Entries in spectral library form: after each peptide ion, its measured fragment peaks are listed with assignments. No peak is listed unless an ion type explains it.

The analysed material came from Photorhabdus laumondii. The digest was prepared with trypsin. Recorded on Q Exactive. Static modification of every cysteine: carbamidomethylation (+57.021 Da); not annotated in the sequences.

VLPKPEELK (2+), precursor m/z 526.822
84.08	8	imm. K-NH3
86.10	43	imm. L/I
129.10	58	y1-H2O
130.09	5	y1-NH3
147.11	16	y1
185.17	100	a2
211.14	1	b4-NH3++
213.16	29	b2
226.16	45	int PK
227.10	2	int PE
242.19	2	y2-H2O
260.20	18	y2
339.24	3	int LPK
356.15	7	int PEE
371.23	2	y3-H2O
372.22	4	y6++
389.24	3	y3
420.75	99	y7++
452.25	2	int PKPE
469.23	7	int PEEL
477.29	14	y8++
581.29	10	int PKPEE
597.33	4	y5-H2O
615.34	89	y5
694.38	11	int PKPEEL
743.43	9	y6
793.45	2	b7
822.48	3	y7-H2O
823.47	2	y7-H2O iso1
840.48	83	y7
953.56	2	y8
Match confidence: firm

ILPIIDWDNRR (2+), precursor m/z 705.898
112.09	3	imm. R-NH3
159.09	3	imm. W
175.12	15	y1
183.15	11	int LP-CO
199.18	23	a2
201.12	3	int ID-CO
211.14	11	int LP
227.18	9	b2
229.12	4	int ID
324.23	9	b3
342.20	4	int IID
373.69	28	y5++
439.26	14	int PIID
445.26	11	y3
584.30	16	y9-NH3++
592.81	100	y9++
649.35	14	y10++
728.36	5	y5-H2O
729.34	3	y5-NH3
740.36	5	int PIIDWD
746.37	11	y5
844.37	5	y6-NH3
861.39	3	y6
957.46	6	y7-NH3
974.48	3	y7
1166.61	5	y9-H2O
1167.60	9	y9-NH3
1184.62	8	y9
Match confidence: firm

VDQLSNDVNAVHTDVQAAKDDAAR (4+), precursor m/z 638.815
187.11	36	a2
201.12	13	int LS
202.08	20	int SN
215.10	44	b2
230.08	13	int ND
244.09	67	int DQ
315.17	9	a3
317.11	44	int SND
317.19	26	y3
343.16	83	b3
357.18	13	int DQL
409.22	10	y8++
416.18	9	int SNDV
430.19	12	int LSND
432.22	21	y4
456.25	10	b4
466.56	11	y13+++
522.77	19	y10++
547.25	30	y5
561.28	16	y16+++
594.30	16	y17+++
594.64	21	y17+++ iso1
630.81	33	y12++
632.65	18	y18+++
670.66	19	y19+++
675.34	27	y6
690.34	19	y13-H2O++
699.34	100	y13++
737.37	19	y21+++
746.38	31	y7
748.88	41	y14++
784.40	33	y15++
817.42	38	y8
832.91	13	y16-NH3++
841.42	80	y16++
841.92	90	y16++ iso1
890.95	27	y17++
945.47	15	y9
948.46	23	y18++
948.96	29	y18++ iso1
1005.49	15	y19++
1005.99	22	y19++ iso1
1040.50	12	y20-NH3++
1044.54	13	y10
1049.00	36	y20++
1105.54	12	y21++
1159.57	13	y11
1260.62	24	y12
1397.68	16	y13
Match confidence: firm

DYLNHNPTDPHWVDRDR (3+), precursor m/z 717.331
175.12	16	y1
223.63	4	y3++
235.12	5	int PH
251.10	12	a2
279.10	11	b2
366.15	2	int NHN
392.18	3	b3
428.18	1	int NPTD
428.24	3	y3-H2O
446.25	3	y3
479.24	1	int LNHN
483.73	1	y7-NH3++
492.24	2	y7++
531.77	7	y8-H2O++
532.26	9	y8-NH3++
540.77	100	y8++
586.94	3	y14+++
615.29	5	a5
624.64	3	y15+++
635.30	2	int PHWVD
643.28	7	b5
678.99	2	y16+++
688.33	2	y11-H2O++
688.83	2	y11-NH3++
697.33	19	y11++
711.33	2	prec-H2O+++
711.66	7	prec-NH3+++
729.33	2	a6
740.30	3	b6-NH3
754.36	12	y12++
757.33	12	b6
822.89	7	y13++
829.40	2	y6-NH3
846.42	2	y6
871.40	2	y14-NH3++
879.91	6	y14++
936.45	3	y15++
955.43	2	b8
988.43	2	b16++
988.94	2	b16++ iso1
1053.43	5	b9-NH3
1063.52	2	y8-NH3
1070.45	17	b9
1080.53	5	y8
Match confidence: firm

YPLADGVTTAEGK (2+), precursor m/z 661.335
102.05	4	imm. E
129.10	18	y1-H2O
130.09	6	y1-NH3
136.08	63	imm. Y
147.11	12	y1
157.13	6	int LA-CO
183.15	47	int PL-CO
185.13	6	int LA
186.12	8	y2-H2O
204.13	42	y2
211.14	38	int PL
233.13	52	a2
261.12	63	b2
282.18	24	int PLA
315.17	11	y3-H2O
333.18	12	y3
356.20	4	b3-H2O
374.21	19	b3
397.21	20	int PLAD
404.21	14	y4
417.25	8	a4
445.25	15	b4
454.23	3	int PLADG
505.26	15	y5
553.30	6	int PLADGV
560.27	9	b5
570.80	7	y12-H2O++
579.80	100	y12++
606.31	31	y6
652.33	4	prec-H2O++
652.83	7	prec-NH3++
688.37	3	a7
705.38	7	y7
716.36	5	b7
762.40	38	y8
859.42	4	y9-H2O
877.43	52	y9
930.45	6	y10-H2O
948.46	97	y10
1043.54	4	y11-H2O
1061.55	64	y11
1118.53	3	b11
1158.61	14	y12
Match confidence: firm

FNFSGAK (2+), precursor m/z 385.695
60.05	2	imm. S
84.08	8	imm. K-NH3
87.06	1	imm. N
120.08	100	imm. F
129.10	9	y1-H2O
130.09	3	y1-NH3
147.11	8	y1
201.12	1	y2-NH3
216.10	1	int SGA
218.15	3	y2
234.12	4	a2
245.09	6	b2-NH3
262.12	9	b2
274.12	1	int FSG-H2O
275.17	8	y3
292.13	2	int FSG
362.20	11	y4
363.21	1	y4 iso1
377.18	1	prec-NH3++
491.26	1	y5-H2O
509.27	16	y5
623.32	12	y6
Match confidence: firm